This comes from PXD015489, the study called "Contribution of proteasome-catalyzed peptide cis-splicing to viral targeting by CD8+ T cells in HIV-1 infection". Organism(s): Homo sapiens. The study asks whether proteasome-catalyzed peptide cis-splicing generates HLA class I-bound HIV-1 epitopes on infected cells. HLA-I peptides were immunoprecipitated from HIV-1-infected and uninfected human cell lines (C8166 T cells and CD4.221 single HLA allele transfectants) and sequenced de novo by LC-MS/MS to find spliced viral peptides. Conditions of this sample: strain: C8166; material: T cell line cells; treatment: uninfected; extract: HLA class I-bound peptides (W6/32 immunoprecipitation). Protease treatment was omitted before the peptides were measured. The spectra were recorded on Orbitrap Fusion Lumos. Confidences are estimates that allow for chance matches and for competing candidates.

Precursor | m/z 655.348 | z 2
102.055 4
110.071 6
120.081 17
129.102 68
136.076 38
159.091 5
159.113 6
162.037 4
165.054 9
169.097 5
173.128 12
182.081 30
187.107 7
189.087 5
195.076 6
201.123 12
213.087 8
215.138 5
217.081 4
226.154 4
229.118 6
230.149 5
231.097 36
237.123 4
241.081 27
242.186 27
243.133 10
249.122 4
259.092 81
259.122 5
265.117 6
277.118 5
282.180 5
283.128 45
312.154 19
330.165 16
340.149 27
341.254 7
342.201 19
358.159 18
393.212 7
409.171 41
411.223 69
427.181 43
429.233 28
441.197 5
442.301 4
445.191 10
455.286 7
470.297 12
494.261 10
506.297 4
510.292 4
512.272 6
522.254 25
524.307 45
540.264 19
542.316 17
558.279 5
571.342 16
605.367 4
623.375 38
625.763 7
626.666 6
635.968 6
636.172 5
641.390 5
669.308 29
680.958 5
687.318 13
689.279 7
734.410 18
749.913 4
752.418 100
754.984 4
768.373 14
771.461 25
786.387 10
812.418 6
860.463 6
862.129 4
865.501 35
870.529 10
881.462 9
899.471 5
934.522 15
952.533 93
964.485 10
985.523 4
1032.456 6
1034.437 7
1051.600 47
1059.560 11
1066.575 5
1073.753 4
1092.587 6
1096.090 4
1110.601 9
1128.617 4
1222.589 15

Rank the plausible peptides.
EEVSIEVLKTY (confidence 99%)

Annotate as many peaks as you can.
y6 752.418, y8 952.533, b2 259.092, y3 411.223, y9 1051.600, y4 524.307, y2 283.128, b4-H2O 427.181, y5 623.375, immonium Y 136.076, a2 231.097, y7 865.501, y1 182.081, b6-H2O 669.308, internal-EVSI 429.233, b2-H2O 241.081, b3-H2O 340.149, internal-LK 242.186, internal-IEV 342.201, b5-H2O 540.264, y6-H2O 734.410, b3 358.159, a3 330.165, y8-H2O 934.522, b7-H2O 768.373, b6 687.318, internal-EVLK 470.297, internal-SI-CO 173.128, internal-SI 201.123, b4 445.191, internal-IE 243.133, b7 786.387, b10-H2O 1110.601, b8-H2O 881.462, internal-VLK 341.254, internal-VS 187.107, y3-H2O 393.212, internal-IEVL 455.286, internal-EV 229.118, internal-VS-CO 159.113, y2-H2O 265.117, b8 899.471, internal-IE-CO 215.138, b5 558.279, internal-KT 230.149, internal-VS-H2O 169.097, y4-H2O 506.297, a1 102.055, b10 1128.617, internal-VLKT 442.301, y5-H2O 605.367

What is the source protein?
Nuclear pore complex protein Nup107 (NUP107, P57740), residues 566 to 576.